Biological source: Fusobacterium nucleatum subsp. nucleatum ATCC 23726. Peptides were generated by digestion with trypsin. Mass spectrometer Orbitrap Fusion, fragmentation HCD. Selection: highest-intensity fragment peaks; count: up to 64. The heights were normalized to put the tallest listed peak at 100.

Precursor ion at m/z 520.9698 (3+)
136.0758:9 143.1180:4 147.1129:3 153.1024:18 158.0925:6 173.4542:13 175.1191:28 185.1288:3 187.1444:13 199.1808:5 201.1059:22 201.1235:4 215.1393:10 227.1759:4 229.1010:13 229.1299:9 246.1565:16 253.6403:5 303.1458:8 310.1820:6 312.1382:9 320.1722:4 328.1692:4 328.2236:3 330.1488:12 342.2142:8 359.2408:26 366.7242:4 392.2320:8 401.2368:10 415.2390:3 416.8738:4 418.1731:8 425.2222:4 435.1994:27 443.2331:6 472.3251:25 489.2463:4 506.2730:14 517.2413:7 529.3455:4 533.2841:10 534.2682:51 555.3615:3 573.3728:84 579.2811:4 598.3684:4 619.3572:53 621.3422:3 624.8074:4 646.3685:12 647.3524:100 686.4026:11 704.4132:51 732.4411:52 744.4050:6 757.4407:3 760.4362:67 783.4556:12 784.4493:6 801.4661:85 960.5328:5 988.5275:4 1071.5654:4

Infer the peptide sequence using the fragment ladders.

Precursor (3+) at m/z 520.9698: neutral mass 1559.888 Da.

From the C-terminus, the y series, with water plus one proton (19.018) as its origin:
y1 175.1191: +156.1013 = R
y2 246.1565: +71.0374 = A
y3 359.2408: +113.0843 = L/I
y4 472.3251: +113.0843 = L/I
y5 573.3728: +101.0477 = T
y6 704.4132: +131.0404 = M
y7 801.4661: +97.0529 = P
Mass difference, last y ion to MH+: 759.43 = a gap, left open

From the N-terminus, the b series, with one proton (1.007) as its origin:
b2 320.1722: +319.1649 = a gap that may be R + Y (this step gives no order)
b3 435.1994: +115.0272 = D
b4 534.2682: +99.0688 = V
b5 647.3524: +113.0842 = L/I
b6 760.4362: +113.0838 = L/I
b8 988.5275: +228.0913 = a gap that may be D + L/I, or E + V, or M + P, or N + N (this step gives no order)

Together the steps give [gap 319.1649]DVLLPMTLLAR, with each open stretch written as its mass. L is written for L/I.

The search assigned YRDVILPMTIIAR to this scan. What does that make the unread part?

319.1649 = YR (calculated 319.164)
The peptide's calculated mass is 1559.886 Da.

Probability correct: 0.99
Ion assignments: immonium Y at 136.08 | y1-NH3+ at 158.09 | y1+ at 175.12 | int(IA) at 185.13 | int(TI-CO) at 187.14 | int(IL-CO) at 199.18 | int(PM-CO) at 201.11 | int(TI) at 215.14 | int(IL) at 227.18 | int(PM) at 229.10 | y2-NH3+ at 229.13 | y2+ at 246.16 | b2-NH3+ at 303.15 | int(PMT-H2O) at 312.14 | b2+ at 320.17 | int(TII) at 328.22 | int(PMT) at 330.15 | y3-NH3+ at 342.21 | y3+ at 359.24 | y7-H2O++ at 392.23 | y7++ at 401.24 | b3-NH3+ at 418.17 | b3+ at 435.20 | int(LPMT) at 443.23 | y4+ at 472.33 | a4+ at 506.27 | b4-NH3+ at 517.24 | b4+ at 534.27 | y5-H2O+ at 555.36 | y5+ at 573.37 | a5+ at 619.36 | b5+ at 647.35 | y6-H2O+ at 686.40 | y6+ at 704.41 | a6+ at 732.44 | b6+ at 760.44 | y7-H2O+ at 783.46 | y7+ at 801.47 | a8+ at 960.53 | b8+ at 988.53 | b9-H2O+ at 1071.57